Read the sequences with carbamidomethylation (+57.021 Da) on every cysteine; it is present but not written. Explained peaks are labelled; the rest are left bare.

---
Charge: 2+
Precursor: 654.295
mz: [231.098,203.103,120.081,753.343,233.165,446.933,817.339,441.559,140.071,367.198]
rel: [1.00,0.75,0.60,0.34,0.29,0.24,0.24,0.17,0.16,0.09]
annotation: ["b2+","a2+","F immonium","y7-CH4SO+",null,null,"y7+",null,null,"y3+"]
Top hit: TEFISSM(+15.99)EGYK - good, 90%
Share of listed intensity explained: 78% | Cleavages seen: 3 of 10 | Species: Rattus norvegicus | Measured neutral mass: 1306.575 Da

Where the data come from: Organism(s): Rattus norvegicus. Experimental condition: method: nanoLC-MS/MS, data-dependent acquisition, label-free. Proteins were cut into peptides with trypsin.